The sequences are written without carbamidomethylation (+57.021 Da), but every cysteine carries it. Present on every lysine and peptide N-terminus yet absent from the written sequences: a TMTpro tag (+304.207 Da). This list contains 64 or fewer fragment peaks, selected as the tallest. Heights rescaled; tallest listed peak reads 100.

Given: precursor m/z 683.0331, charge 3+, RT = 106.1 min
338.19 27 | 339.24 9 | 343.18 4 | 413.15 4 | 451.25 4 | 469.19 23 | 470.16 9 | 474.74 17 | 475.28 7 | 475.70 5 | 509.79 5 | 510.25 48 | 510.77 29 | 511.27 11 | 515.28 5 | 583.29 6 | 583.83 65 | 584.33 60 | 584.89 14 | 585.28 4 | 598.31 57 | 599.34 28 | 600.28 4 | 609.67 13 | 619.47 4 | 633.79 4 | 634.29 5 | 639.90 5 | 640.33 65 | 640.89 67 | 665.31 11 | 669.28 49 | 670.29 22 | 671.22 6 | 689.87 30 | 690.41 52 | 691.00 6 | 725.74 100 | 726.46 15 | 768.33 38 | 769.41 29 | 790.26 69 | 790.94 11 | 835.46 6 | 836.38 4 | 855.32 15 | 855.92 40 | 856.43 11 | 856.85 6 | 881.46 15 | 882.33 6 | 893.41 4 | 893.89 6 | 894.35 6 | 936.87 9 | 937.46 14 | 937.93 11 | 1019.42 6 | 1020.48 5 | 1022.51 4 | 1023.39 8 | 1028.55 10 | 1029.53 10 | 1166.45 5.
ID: SQSLDLAFLVAEMYR
Confidence: probable
Molecular formula: C86[13C]7H148N20[15N]2O27S
Monoisotopic mass: 2046.0781 Da
Precursor mass error: -0.3 ppm
Intensity explained: 61%
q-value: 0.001
Observed mass: 2046.077 Da
Residues the ladder does not order: S1-D5
Interpreted peaks:
338.19: y2
469.19: y3
598.31: y4
669.28: y5
768.33: y6
881.46: y7
1028.55: y8
835.46: b5
474.74: b6++
1019.42: b7
510.25: b7++
583.83: b8++
640.33: b9++
689.87: b10++
725.74: b11++
790.26: b12++
855.92: b13++
937.46: b14++
451.25: y3-H2O
470.16: y3 isotope
599.34: y4 isotope
670.29: y5 isotope
836.38: b5 isotope
882.33: y7 isotope
1020.48: b7 isotope

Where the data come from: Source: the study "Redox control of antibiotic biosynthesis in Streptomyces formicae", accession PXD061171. Material from Streptomyces formicae was analysed. Conditions of this sample: material: whole-cell biomass; medium: SFM agar; time: 5 days growth. The peptides come from proteins digested with trypsin. MS2 spectra: CID, acquired on Orbitrap Eclipse. Fragments were measured at unit resolution, so match them within 0.5 m/z.